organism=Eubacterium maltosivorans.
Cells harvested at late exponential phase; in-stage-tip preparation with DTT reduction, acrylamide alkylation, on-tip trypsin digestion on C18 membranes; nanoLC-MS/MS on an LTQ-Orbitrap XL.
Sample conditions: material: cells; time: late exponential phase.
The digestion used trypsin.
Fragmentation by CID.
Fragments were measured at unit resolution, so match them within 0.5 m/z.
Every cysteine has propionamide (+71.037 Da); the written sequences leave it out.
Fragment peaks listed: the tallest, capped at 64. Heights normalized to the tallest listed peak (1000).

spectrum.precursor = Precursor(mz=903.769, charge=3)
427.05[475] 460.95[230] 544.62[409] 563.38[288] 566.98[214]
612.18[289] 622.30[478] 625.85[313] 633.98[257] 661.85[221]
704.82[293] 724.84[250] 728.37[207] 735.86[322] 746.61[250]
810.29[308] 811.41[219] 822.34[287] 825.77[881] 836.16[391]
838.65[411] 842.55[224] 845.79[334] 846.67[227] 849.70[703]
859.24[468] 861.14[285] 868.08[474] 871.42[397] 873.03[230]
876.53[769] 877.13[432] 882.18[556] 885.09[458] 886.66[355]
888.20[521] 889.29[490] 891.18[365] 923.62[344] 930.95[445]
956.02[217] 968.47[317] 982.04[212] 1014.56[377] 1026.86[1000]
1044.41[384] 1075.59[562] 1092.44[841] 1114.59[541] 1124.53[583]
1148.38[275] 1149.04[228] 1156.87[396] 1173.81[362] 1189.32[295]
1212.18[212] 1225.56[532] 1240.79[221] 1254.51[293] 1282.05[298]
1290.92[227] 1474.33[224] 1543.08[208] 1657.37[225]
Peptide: YAYEMHIDTDEANAAGLKNNDILK
Reliability: good, 90%
Formula: C117H181N31O41S; Intensity explained: 27%; Backbone bonds with an ion: 10 of 23; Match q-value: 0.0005; Protein match: Phosphate propanoyltransferase (CPZ25_010690, A0A4P9CAN2); Location: 189-212; Taxon: Eubacterium maltosivorans; Observed mass: 2708.285 Da; Residues whose order the peaks leave open: Y3-E4, H6-T9, E11-A15, L17-I22
Fragment matches:
728.37  y20^3
735.86  y14^2
825.77  y22^3
849.70  y23^3
877.13  b16^2
1014.56  y9
1026.86  y19^2
1092.44  y20^2
1124.53  b9
1156.87  y21^2 or y11
1225.56  b22^2
1282.05  b23^2